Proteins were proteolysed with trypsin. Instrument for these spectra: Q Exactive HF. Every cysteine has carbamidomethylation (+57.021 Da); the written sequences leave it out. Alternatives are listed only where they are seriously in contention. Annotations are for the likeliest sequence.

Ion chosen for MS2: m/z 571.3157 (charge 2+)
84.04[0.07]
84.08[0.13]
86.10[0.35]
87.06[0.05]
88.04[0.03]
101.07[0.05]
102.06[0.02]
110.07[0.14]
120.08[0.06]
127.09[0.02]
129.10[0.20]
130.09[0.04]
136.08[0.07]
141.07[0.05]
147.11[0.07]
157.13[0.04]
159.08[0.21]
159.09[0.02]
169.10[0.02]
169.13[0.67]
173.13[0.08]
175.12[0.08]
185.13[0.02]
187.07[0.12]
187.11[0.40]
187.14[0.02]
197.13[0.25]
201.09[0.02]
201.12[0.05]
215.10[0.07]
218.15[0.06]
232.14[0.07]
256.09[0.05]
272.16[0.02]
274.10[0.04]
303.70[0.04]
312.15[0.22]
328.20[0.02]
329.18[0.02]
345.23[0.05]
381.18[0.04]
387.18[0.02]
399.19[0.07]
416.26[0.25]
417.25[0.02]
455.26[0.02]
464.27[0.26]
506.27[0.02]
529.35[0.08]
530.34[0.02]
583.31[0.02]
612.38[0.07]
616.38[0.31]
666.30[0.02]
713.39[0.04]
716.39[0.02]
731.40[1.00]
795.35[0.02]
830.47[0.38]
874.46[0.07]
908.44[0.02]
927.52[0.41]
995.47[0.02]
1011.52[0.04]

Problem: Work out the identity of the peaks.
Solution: 175.12 y1 +R | 232.14 y2 +G | 345.23 y3 +I | 416.26 y4 +A | 529.35 y5 +I | 616.38 y6 +S | 731.40 y7 +D | 830.47 y8 +V | 927.52 y9 +P | 464.27 y9++ | 215.10 b2 +DV | 312.15 b3 +P | 328.20 y3-NH3 | 713.39 y7-H2O | 455.26 y9-H2O++ | 88.04 a1 | 187.11 a2 | 157.13 IA-CO internal | 169.13 VP-CO internal | 173.13 SI-CO internal | 185.13 IA internal | 197.13 VP internal | 201.12 SI internal | 272.16 SIA internal | 399.19 PVDS internal | 583.31 PVDSIA internal | 86.10 imm L/I

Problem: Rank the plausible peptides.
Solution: DVPVDSIAIGR
How sure: very strong
Another precursor seems to contribute: DASLAELHSAADIAQAK, 3+, precursor 570.96. Ions: 147.11 y1 | 187.07 b2 | 218.15 y2 | 274.10 b3 | 716.39 y7 | 874.46 y9 | 1011.52 y10